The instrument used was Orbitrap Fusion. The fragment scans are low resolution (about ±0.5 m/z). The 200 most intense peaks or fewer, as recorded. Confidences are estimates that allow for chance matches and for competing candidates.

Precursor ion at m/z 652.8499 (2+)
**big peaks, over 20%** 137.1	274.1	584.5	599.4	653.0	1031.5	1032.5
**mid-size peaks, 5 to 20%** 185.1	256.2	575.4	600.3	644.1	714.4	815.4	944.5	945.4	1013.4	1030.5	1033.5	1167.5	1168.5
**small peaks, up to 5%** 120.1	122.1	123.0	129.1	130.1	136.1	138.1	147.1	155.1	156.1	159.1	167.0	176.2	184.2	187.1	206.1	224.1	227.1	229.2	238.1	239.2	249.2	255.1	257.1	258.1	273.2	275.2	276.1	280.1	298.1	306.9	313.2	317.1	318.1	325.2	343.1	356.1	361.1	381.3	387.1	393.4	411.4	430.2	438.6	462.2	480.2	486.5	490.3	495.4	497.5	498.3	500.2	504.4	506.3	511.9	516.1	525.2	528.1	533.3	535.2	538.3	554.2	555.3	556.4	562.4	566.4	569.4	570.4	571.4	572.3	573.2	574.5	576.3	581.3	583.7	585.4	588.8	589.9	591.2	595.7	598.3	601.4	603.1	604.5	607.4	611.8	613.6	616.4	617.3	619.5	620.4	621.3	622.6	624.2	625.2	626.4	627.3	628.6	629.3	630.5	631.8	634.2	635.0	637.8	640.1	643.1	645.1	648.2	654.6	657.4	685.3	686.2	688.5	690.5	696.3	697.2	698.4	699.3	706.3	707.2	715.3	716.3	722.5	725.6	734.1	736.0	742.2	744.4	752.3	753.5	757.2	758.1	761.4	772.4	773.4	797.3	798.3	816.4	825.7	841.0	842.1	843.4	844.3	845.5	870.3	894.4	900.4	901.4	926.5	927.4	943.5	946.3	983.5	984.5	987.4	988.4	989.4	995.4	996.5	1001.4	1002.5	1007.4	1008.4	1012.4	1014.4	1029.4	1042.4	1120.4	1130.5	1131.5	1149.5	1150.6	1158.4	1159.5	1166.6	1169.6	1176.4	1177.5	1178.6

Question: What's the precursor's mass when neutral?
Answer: Neutral mass = 2 × (m/z − 1.00728) = 1303.685 Da.

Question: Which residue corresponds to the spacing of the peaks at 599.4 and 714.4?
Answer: It works out to 115.0, which fits aspartate (D) (residue mass 115.0).

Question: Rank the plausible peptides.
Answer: HK[Label:13C(6)15N(2)]SETDTSLIR[Label:13C(6)15N(4)]
Confidence: 0.99

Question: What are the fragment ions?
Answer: 185.1 y1, 256.2 b2-18, 274.1 b2, 361.1 b3, 575.4 y10-18^2+, 584.5 y10^2+, 599.4 y5, 600.3 y5 13C, 644.1 precursor-18^2+, 706.3 b6, 714.4 y6, 715.3 y6 13C, 815.4 y7, 816.4 y7 13C, 944.5 y8, 945.4 y8 13C, 1013.4 y9-18, 1031.5 y9, 1032.5 y9 13C, 1149.5 y10-18, 1150.6 y10-18 13C, 1167.5 y10, 1168.5 y10 13C

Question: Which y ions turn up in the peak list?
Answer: y1, y5, y6, y7, y8, y9 and y10.

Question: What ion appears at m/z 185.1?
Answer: The peak at m/z 185.1 is y1: the last residue (R), charge 1+.

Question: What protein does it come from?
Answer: T-complex protein 1 subunit zeta (CCT6A, P40227), residues 198 to 208.

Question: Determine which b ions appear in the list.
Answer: b2, b3 and b6.